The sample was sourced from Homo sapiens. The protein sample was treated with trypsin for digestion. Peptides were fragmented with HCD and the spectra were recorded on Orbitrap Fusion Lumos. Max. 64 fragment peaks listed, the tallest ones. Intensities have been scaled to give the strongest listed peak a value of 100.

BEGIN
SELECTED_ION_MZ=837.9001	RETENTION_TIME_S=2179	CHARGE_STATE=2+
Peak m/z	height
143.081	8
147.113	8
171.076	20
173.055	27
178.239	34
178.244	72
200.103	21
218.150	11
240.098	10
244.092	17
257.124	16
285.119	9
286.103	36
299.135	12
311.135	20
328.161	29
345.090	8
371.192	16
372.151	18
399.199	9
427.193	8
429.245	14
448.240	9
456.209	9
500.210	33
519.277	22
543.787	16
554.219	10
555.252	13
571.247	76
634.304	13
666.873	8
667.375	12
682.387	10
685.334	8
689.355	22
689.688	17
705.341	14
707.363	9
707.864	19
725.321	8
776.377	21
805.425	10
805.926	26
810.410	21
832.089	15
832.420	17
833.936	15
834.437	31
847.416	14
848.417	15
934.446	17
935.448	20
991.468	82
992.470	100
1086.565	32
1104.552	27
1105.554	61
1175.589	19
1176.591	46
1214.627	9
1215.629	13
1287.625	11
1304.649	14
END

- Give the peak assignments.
  y1+ 147.113; y2+ 218.150; y4+ 448.240; y5+ 519.277; y6+ 634.304; y7+ 705.341; y8+ 776.377; y9+ 847.416; y10+ 934.446; y11+ 991.468; y12+ 1104.552; y13+ 1175.589; b1+ 173.055; b2+ 244.092; b3+ 372.151; b4+ 500.210; b5+ 571.247; b5-NH3+ 554.219; int AQQ 328.161; int AQQA 399.199; y10+ 13C 935.448; y11+ 13C 992.470

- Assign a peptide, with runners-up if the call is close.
  [Carbamyl]-EAQQALGSAAADATEAK, fairly confident

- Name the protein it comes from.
  Laminin subunit gamma-1 (LAMC1, P11047), residues 1407 to 1423.